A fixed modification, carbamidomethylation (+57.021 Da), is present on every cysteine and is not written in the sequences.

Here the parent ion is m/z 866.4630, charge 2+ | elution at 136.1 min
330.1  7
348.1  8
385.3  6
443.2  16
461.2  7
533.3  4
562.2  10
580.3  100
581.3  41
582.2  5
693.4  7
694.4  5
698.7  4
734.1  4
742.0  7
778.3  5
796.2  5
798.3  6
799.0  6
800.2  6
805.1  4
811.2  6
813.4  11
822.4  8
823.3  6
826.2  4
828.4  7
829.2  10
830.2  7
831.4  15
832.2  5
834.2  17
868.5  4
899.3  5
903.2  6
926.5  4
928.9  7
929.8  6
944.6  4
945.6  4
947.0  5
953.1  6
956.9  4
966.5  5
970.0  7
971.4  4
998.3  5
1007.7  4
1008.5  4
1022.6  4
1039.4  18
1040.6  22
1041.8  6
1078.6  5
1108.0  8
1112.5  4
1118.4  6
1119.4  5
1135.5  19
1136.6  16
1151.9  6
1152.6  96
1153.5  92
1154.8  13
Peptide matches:
1. (ac)-DLNVLTNNLIPYSLT (long shot, 35%)
2. something unlisted (likely, 65%)
Fragment assignments: 385.3 [b3] | 562.2 [y5-H2O] | 580.3 [y5] | 581.3 [y5 13C] | 693.4 [y6] | 926.5 [b8] | 1022.6 [b9-NH3] | 1039.4 [b9] | 1135.5 [y10] | 1136.6 [y10 13C] | 1152.6 [b10]

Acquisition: Sample origin: Schizosaccharomyces pombe OY26. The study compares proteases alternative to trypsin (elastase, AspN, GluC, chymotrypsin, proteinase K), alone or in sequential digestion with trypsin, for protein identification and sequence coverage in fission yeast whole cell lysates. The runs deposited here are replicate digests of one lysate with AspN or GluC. The sample: strain: oy26; material: whole cell lysate; extract: in-gel digest with AspN. Proteolytic enzyme: Asp-N. Measured on LTQ Orbitrap Elite (CID). The fragment scans are low resolution (about ±0.5 m/z).